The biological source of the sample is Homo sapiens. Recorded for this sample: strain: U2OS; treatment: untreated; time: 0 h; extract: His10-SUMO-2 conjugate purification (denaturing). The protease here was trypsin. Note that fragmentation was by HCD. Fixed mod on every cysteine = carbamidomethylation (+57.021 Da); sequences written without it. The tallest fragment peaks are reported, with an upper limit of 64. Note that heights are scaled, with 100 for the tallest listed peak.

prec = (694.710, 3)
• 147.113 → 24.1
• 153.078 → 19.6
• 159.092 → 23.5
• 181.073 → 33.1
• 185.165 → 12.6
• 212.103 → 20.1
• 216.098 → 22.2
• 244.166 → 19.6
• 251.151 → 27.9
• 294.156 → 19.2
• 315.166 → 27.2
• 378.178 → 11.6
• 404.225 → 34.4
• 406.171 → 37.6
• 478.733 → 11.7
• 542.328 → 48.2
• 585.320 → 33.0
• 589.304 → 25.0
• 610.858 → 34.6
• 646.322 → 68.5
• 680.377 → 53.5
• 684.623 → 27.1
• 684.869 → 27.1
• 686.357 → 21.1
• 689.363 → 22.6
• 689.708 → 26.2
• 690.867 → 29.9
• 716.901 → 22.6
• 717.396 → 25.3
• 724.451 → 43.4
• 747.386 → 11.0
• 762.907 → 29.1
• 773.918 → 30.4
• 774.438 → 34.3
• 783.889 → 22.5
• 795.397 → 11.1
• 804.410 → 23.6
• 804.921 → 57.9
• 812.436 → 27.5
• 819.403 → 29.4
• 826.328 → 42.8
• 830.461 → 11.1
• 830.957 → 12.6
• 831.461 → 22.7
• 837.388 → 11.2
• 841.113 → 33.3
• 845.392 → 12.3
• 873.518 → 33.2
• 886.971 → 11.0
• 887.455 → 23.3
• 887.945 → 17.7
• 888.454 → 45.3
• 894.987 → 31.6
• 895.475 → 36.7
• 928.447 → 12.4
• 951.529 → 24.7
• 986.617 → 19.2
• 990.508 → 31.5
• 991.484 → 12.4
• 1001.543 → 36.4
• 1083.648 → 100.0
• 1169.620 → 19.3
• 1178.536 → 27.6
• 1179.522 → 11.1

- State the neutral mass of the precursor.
  2081.108 Da, which is the difference m/z − 1.00728 multiplied by 3.

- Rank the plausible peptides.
  1) [Carbamyl]-HLEINPDHPIVETLRQK (prob. 99%)

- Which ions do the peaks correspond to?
  147.113 y1+
774.438 y6+
873.518 y7+
986.617 y8+
1083.648 y9+
542.328 y9++
610.858 y10++
716.901 y12++
773.918 y13++
830.461 y14++
894.987 y15++
951.529 y16++
181.073 b1+
294.156 b2+
212.103 b3++
747.386 b6+
845.392 b7-NH3+
646.322 b11-NH3++
895.475 b15-H2O++
153.078 a1+
717.396 y12++ M+1
830.957 y14++ M+1
831.461 y14++ M+2

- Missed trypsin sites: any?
  The number of missed sites is 1: after R15.